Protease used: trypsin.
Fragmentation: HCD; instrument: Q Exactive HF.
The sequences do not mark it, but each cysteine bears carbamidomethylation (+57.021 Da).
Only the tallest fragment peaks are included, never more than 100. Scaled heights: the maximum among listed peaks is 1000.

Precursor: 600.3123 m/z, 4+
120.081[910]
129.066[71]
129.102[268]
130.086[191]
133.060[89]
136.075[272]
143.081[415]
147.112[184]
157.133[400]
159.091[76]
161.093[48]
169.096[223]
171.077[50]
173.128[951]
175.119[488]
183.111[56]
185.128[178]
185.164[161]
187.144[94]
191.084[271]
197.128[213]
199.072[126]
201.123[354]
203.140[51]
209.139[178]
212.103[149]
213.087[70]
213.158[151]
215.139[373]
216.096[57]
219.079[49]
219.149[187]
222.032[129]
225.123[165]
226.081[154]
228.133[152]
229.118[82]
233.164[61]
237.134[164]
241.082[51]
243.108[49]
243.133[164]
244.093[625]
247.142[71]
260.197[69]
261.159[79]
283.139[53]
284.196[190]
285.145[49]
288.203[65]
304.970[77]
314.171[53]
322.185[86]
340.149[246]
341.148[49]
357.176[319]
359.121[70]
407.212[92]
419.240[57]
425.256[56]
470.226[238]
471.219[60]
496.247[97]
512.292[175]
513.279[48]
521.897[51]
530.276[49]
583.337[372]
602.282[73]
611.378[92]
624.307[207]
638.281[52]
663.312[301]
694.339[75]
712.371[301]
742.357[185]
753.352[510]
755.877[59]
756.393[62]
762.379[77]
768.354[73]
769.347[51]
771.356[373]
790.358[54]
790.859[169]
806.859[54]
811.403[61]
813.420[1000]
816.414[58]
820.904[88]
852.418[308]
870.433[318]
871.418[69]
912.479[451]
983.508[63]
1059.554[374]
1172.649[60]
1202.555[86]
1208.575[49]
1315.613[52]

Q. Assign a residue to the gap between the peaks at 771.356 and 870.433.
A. The observed gap, 99.077, agrees with the residue mass of valine (V), 99.068.

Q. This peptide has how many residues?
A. 20 residues.

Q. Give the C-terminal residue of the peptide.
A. Arginine, R.

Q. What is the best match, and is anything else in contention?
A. EIDRQEVINELFVTEASHLR 0.99

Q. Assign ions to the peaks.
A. 120.08 imm F; 173.13 internal VT-CO; 175.12 y_1; 183.11 internal VT-H2O; 185.16 internal VI-CO; 201.12 internal VT; 213.16 internal VI; 215.14 a_2; 216.10 internal NE-CO; 219.15 internal FV-CO; 225.12 b_2-H2O; 226.08 internal NE-H2O; 228.13 internal IN; 229.12 internal ID; 233.16 internal LF-CO; 243.13 b_2; 244.09 internal NE; 247.14 internal FV; 261.16 internal LF; 288.20 y_2; 340.15 b_3-H2O; 357.18 internal QEV; 407.21 y_7²⁺; 425.26 y_3; 496.25 b_4-H2O; 512.29 y_4; 513.28 internal IDRQ; 530.28 y_9²⁺; 583.34 y_5; 624.31 b_5-H2O; 712.37 y_6; 753.35 b_6-H2O; 756.39 y_13-NH3²⁺; 771.36 b_6; 813.42 y_7; 852.42 b_7-H2O; 870.43 b_7; 912.48 y_8; 983.51 b_8; 1059.55 y_9; 1172.65 y_10; 1208.58 b_10-H2O